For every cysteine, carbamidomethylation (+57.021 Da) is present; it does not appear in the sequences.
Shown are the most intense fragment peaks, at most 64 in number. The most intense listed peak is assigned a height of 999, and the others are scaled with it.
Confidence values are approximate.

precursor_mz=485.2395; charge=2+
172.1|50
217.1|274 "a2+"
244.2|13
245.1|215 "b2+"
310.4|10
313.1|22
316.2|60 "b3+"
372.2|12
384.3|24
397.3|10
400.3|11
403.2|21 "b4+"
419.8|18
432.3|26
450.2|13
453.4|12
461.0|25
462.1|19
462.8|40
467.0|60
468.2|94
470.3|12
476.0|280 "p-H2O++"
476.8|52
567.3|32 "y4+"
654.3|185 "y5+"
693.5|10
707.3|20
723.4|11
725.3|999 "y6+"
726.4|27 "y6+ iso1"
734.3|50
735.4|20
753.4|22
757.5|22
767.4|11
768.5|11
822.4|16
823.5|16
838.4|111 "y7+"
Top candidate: MLASYQEK
Certainty: confident
Other possibilities: none
Modifications: none
Formula: C42H68N10O14S
Calculated monoisotopic mass: 968.4637 Da
Error: +0.8 ppm
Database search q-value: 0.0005
From protein: Chaperone protein HtpG (htpG, P46208)
Protein positions: 474-481
Taxon: Bacillus subtilis
Neutral mass: 968.464 Da
Order not shown by the fragments: Y5-K8

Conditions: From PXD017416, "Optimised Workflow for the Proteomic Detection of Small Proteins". The analysed material came from Bacillus subtilis subsp. subtilis str. 168. Digestion enzyme: trypsin. Spectra were acquired by CID fragmentation. Fragments were measured at unit resolution, so match them within 0.5 m/z.